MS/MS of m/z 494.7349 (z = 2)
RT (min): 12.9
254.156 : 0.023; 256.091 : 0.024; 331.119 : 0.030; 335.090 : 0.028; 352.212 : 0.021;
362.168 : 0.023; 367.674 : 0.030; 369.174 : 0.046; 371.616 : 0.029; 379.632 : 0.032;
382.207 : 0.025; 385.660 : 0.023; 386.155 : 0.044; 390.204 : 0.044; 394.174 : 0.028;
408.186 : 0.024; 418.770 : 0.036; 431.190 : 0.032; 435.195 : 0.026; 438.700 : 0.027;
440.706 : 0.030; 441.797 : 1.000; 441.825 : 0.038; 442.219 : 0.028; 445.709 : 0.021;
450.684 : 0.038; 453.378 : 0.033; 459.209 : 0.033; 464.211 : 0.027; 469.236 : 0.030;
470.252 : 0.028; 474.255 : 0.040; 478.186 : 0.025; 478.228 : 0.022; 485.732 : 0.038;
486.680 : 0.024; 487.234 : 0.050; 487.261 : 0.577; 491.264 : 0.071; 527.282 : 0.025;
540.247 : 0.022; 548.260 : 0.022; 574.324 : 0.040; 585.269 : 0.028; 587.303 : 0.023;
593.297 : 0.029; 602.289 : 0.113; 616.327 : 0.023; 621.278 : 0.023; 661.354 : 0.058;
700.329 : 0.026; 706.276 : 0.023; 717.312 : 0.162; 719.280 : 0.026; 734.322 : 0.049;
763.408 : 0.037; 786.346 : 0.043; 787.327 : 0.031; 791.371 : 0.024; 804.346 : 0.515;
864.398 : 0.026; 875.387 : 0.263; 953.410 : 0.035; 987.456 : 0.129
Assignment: LASDDPSQR
Probability: 0.99
Modifications: none | Theoretical neutral mass: 987.4621 Da | Error: -7.0 ppm | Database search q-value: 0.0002 | Protein: Multidrug resistance efflux pump (CCNA_02174, A0A0H3CA08) | Position in protein: 273-281 | Protein's organism: Caulobacter vibrioides
Peaks accounted for: 487.261 y4 | 804.346 y7 | 875.387 y8 | 717.312 y6 | 602.289 y5 | 369.174 b4-18 | 390.204 y3 | 786.346 y7-18 | 485.732 parent-18^2 | 787.327 y7-17 | 585.269 y5-17

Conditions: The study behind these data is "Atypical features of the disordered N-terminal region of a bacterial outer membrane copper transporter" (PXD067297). Species: Caulobacter vibrioides NA1000. Sample conditions: strain: NA1000; medium: PYE. Peptides were generated by digestion with trypsin. The experiment used timsTOF Pro as its mass spectrometer.